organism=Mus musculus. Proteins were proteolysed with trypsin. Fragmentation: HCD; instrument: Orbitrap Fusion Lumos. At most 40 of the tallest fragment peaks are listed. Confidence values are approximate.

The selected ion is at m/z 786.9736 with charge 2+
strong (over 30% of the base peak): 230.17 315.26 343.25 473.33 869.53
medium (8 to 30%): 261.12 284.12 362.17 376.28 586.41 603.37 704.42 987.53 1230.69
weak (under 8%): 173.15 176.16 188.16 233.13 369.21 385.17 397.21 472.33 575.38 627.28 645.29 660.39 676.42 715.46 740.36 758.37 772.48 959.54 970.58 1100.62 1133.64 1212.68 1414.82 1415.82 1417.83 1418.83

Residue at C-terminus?
K (lysine).

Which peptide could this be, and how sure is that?
(+229.16)-IPYTPGEIPK(+229.16) [0.99]

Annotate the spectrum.
cleaved tag = 230.17; internal-PY-CO = 233.13; internal-PY = 261.12; internal-PGE = 284.12; a1+ = 315.26; b1+ = 343.25; internal-PYT = 362.17; y1+ = 376.28; internal-TPGE = 385.17; internal-PGEI = 397.21; y2+ = 473.33; a3+ = 575.38; y3+ = 586.41; b3+ = 603.37; internal-PYTPGE = 645.29; a4+ = 676.42; b4+ = 704.42; y4+ = 715.46; y5+ = 772.48; y6+ = 869.53; a7+ = 959.54; y7+ = 970.58; b7+ = 987.53; b8+ = 1100.62; y8+ = 1133.64; y9-H2O+ = 1212.68; y9+ = 1230.69

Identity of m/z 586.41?
The ion y3+ gives the peak at m/z 586.41; it corresponds to the last 3 residues (IPK), charge 1+.